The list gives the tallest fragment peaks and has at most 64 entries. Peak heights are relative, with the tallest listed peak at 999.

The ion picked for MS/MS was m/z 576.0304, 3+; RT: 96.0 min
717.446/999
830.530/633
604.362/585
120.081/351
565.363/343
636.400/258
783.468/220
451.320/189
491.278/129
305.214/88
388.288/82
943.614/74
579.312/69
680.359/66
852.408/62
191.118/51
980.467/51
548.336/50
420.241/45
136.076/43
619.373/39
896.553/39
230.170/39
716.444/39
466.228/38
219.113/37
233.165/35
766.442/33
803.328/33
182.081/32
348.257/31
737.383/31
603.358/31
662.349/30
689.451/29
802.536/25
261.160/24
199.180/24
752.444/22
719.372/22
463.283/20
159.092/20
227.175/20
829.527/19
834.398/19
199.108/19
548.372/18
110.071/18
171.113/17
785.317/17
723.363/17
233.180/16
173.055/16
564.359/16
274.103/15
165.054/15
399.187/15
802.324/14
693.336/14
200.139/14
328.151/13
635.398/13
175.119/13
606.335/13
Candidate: (tmtpro)-DAIILIFANK(tmtpro), 0.90; else (tmtpro)-DALLLIFANK(tmtpro), 0.10
I/L variants: identical fragment masses.
PTMs: a TMTpro tag on the N-terminus and a TMTpro tag on K10; Molecular formula: C69[13C]14H138N14[15N]4O20; Calculated mass: 1725.0686 Da; Precursor error: +0.5 ppm; Matched intensity: 80%; Neutral mass: 1725.069 Da; Residues whose order the peaks leave open: none
Peak assignments (best match):
b4	717.446
b5	830.530
b3	604.362
Imm-F	120.081
y2	565.363
y3	636.400
y4	783.468
y1	451.320
b2	491.278
whole tag	305.214
b6	943.614
FA-CO internal	191.118
y2-NH3	548.336
b1	420.241
y3-NH3	619.373
y5	896.553
FA internal	219.113
IF-CO internal	233.165
y4-NH3	766.442
a4	689.451
a5	802.536
IF internal	261.160
II-CO internal	199.180
a2	463.283
II internal	227.175

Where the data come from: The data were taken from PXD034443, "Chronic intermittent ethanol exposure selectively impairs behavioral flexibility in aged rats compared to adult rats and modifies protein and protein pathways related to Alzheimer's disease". The analysed material came from Rattus norvegicus. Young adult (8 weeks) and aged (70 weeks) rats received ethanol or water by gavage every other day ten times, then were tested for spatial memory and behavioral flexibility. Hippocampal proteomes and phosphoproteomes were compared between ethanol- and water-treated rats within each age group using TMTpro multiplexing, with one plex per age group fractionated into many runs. Conditions of this sample: material: hippocampus; time: young adult (8 weeks old at start); tmt mix: ethanol gavage and water gavage rats; fraction: 23. Digested with trypsin. Spectrometer: Q Exactive HF.